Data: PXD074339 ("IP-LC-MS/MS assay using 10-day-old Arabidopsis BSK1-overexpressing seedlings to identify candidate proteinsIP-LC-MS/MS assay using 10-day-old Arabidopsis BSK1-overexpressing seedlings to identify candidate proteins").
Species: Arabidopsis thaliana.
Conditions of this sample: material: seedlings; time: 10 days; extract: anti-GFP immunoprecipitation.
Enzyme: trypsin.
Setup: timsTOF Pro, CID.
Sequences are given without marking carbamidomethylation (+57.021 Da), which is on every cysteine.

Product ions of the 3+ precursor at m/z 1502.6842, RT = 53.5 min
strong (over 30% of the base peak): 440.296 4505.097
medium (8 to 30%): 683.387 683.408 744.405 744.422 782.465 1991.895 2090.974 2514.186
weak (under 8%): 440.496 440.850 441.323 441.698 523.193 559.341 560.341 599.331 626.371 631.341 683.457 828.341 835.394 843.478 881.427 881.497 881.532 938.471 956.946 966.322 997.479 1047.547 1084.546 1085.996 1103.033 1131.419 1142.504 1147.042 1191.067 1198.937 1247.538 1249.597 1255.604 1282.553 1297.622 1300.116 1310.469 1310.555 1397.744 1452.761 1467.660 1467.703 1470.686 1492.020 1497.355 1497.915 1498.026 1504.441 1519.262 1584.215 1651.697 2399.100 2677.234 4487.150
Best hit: LFALNGQPNEEDEDPLESESSIVYDDEEENSEVVGWPPVK via the M+1 peak, 60% or anything else, 40%
Neutral mass: 4505.031 Da (M+1 peak)
Annotated peaks: 440.30 y4, 626.37 y5, 683.39 y6, 782.47 y7, 881.53 y8, 1991.90 y17, 2090.97 y18, 1297.62 y23^2, 744.41 b7, 1084.55 b10, 2514.19 b23, 2677.23 b24, 599.33 b6-17, 938.47 b9-17